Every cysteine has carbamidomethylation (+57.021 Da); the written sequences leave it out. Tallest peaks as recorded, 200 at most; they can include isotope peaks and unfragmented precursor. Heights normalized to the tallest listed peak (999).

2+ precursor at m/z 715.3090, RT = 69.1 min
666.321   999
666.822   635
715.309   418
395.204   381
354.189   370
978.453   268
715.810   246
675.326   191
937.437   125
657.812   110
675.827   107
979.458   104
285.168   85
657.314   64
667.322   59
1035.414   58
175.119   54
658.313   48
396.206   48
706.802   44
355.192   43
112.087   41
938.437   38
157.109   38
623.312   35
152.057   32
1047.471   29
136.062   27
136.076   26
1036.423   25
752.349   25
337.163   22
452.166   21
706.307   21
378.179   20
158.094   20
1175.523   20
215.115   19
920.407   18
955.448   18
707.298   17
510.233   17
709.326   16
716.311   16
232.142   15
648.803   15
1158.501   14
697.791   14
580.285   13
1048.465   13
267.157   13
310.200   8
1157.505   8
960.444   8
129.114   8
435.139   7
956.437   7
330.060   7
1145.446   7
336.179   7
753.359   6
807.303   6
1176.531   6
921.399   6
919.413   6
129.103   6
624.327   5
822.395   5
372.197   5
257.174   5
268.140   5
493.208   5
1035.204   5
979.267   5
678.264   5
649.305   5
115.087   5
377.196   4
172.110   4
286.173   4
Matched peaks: [(175.12, "y1"), (232.14, "y2"), (395.20, "y3"), (510.23, "y4"), (623.31, "y5"), (978.45, "y8"), (1145.45, "y9"), (285.17, "b2"), (452.17, "b3"), (678.26, "b5"), (807.30, "b6"), (1035.41, "b8"), (157.11, "y1-H2O"), (158.09, "y1-NH3"), (215.12, "y2-NH3"), (377.20, "y3-H2O"), (378.18, "y3-NH3"), (493.21, "y4-NH3"), (960.44, "y8-H2O"), (1047.47, "y9-H3PO4"), (1175.52, "y10-H3PO4"), (267.16, "b2-H2O"), (268.14, "b2-NH3"), (354.19, "b3-H3PO4"), (435.14, "b3-NH3"), (580.29, "b5-H3PO4"), (709.33, "b6-H3PO4"), (937.44, "b8-H3PO4"), (129.11, "a1"), (257.17, "a2"), (666.32, "p-H3PO4 2+"), (706.31, "p-H2O 2+"), (706.80, "p-NH3 2+"), (715.31, "p 2+"), (112.09, "imm(R-NH3)"), (136.08, "imm(Y)"), (286.17, "b2 isotope"), (355.19, "b3-H3PO4 isotope"), (396.21, "y3 isotope"), (666.82, "p-H3PO4 2+ isotope"), (667.32, "p-H3PO4 2+ 2nd isotope"), (707.30, "p-NH3 2+ isotope"), (715.81, "p 2+ isotope"), (716.31, "p 2+ 2nd isotope"), (938.44, "b8-H3PO4 isotope"), (979.46, "y8 isotope"), (1036.42, "b8 isotope"), (1048.47, "y9-H3PO4 isotope"), (1176.53, "y10-H3PO4 isotope")]
Shortlist:
- RQS(+79.97)PEELDYGR (confidence 99%)
Elemental formula: C56H89N18O24P
Calculated monoisotopic mass: 1428.6035 Da
Intensity explained: 85%
Backbone bonds with an ion: 8 of 10
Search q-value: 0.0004
Source protein: Calcineurin-interacting protein 2 (cnp-2, Q9U2D6)
Residues: 525-535
Residues whose order the peaks leave open: R1-Q2, P4-E5

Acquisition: Species sampled: Caenorhabditis elegans. The study asks how C. elegans encodes a learned salt concentration, and seeks neuronal targets of the kinase PKC-1. Neuron-specific proteins were biotinylated by pan-neuronal TurboID and enriched with streptavidin. Total and phosphopeptide profiles were then compared between pkc-1 loss-of-function mutants and worms expressing gain-of-function pkc-1 pan-neuronally, in triplicate. Sample details: material: whole animals, neuronal proteins labelled by TurboID; genotype: pkc-1(nj3) loss of function; pan-neuronal TurboID; time: young adult; extract: streptavidin-enriched proteins, phosphopeptides. The digestion used trypsin. Instrument and fragmentation method: Q Exactive HF, HCD.